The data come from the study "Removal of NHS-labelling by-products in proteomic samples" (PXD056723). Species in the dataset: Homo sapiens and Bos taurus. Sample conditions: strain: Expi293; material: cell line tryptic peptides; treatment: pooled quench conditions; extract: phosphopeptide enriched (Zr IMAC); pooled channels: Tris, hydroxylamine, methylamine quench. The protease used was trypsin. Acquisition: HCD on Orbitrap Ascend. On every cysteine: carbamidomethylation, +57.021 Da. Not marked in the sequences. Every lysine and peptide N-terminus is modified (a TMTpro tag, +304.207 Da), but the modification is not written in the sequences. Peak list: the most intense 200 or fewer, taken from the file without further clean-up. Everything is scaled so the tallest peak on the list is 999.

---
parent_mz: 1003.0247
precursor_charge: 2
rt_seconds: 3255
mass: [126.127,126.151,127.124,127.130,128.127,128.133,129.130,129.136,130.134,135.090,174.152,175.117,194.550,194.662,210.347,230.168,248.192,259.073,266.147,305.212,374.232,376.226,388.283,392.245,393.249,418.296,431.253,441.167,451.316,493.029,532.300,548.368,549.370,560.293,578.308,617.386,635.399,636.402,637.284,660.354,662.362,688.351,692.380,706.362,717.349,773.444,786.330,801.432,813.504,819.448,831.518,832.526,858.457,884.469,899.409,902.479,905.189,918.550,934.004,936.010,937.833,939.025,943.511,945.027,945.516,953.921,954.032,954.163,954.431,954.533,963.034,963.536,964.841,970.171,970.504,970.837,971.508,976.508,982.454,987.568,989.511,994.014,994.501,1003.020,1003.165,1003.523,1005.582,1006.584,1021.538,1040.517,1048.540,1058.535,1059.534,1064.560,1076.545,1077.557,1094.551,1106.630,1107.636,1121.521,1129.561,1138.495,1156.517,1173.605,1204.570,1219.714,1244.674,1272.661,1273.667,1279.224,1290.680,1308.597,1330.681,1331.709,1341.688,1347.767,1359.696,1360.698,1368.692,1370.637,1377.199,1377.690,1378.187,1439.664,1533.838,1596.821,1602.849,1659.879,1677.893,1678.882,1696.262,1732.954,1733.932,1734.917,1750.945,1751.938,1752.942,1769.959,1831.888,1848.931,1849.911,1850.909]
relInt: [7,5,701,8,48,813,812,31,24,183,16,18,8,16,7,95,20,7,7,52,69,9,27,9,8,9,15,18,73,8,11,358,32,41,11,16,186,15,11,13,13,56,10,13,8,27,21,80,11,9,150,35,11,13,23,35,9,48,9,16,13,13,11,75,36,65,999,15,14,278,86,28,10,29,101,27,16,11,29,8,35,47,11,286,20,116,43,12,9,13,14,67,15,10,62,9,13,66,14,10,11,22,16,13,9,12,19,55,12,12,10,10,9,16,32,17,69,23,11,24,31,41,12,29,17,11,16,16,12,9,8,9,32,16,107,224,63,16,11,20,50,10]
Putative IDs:
- S[Phospho]GEQITSSPVSPK	near certain, 99%
Theoretical neutral mass: 2004.0426 Da; Error: -3.9 ppm; Intensity explained: 72%; Bonds covered: 10 of 12; Precursor neutral mass: 2004.035 Da; Residues the ladder does not order: G2-E3, P9-V10
Annotation: 954.03 = p-H3PO4^2; 128.13 = reporter; 129.13 = reporter; 127.12 = reporter; 548.37 = y2; 1003.02 = p^2; 954.53 = p-H3PO4^2 isotope; 635.40 = y3; 831.52 = y5; 1003.52 = p^2 isotope; 801.43 = b5-H3PO4; 451.32 = y1; 1359.70 = b11-H3PO4; 1106.63 = y8; 1076.55 = b8-H3PO4; 688.35 = b4-H3PO4; 1272.66 = b10-H3PO4; 305.21 = tag ion; 128.13 = reporter; 918.55 = y6; 994.01 = p-H2O^2; 1005.58 = y7; 560.29 = b3-H3PO4; 989.51 = b7-H3PO4; 832.53 = y5 isotope; 902.48 = b6-H3PO4; 549.37 = y2 isotope; 129.14 = reporter; 1439.66 = b11-H2O; 982.45 = b6-H2O; 1370.64 = b10; 130.13 = reporter; 899.41 = b5; 1360.70 = b11-H3PO4 isotope; 786.33 = b4; 1533.84 = y12; 1347.77 = y10; 1156.52 = b8-H2O; 617.39 = y3-H2O; 431.25 = b2-H3PO4; 636.40 = y3 isotope; 1107.64 = y8 isotope; 1173.61 = b9-H3PO4; 1273.67 = b10-H3PO4 isotope; 1219.71 = y9; 1006.58 = y7 isotope; 813.50 = y5-H2O; 994.50 = p-NH3^2; 1077.56 = b8-H3PO4 isotope; 127.13 = reporter; 987.57 = y7-H2O; 126.13 = reporter